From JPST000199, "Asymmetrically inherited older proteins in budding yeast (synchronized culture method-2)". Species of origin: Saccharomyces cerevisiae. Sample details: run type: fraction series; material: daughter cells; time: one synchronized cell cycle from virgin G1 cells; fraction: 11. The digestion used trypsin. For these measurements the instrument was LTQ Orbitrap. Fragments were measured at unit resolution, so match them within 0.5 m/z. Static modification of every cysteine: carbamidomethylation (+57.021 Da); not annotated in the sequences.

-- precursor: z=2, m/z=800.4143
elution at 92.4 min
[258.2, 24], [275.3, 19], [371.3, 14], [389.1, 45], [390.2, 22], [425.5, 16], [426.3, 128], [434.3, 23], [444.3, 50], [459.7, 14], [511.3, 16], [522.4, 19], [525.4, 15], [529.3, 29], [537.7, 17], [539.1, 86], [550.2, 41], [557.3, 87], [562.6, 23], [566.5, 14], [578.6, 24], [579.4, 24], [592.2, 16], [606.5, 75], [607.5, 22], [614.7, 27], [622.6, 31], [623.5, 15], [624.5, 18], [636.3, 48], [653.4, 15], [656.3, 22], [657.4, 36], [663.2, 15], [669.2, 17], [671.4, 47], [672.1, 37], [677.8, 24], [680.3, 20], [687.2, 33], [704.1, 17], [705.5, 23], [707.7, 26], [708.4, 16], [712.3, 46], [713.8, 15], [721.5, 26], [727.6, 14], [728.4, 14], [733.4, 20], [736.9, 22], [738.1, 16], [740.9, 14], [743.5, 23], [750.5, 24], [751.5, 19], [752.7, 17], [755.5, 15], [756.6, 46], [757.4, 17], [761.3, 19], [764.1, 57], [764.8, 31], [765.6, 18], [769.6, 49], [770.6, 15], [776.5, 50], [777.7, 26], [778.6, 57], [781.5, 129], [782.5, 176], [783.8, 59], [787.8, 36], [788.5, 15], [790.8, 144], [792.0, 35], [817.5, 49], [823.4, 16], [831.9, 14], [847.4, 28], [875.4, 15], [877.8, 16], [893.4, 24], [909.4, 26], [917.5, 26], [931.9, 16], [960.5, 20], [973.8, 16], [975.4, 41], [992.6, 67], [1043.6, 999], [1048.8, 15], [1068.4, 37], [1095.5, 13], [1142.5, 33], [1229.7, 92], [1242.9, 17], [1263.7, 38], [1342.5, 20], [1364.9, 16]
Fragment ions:
ion	m/z
y_7	817.5
y_9	1043.6
y_11	1229.7
y_12 2+	672.1
b_2	258.2
b_5	557.3
b_5-H2O	539.1
a_5	529.3
Best match: WAISVPEPSQMINK
Confidence: secure
Mods: none
Elemental formula: C72H114N18O21S
Calculated mass: 1598.8127 Da
Mass error: +0.9 ppm
Explained intensity: 33%
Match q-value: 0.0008
Taxon: Saccharomyces cerevisiae
Neutral mass: 1598.814 Da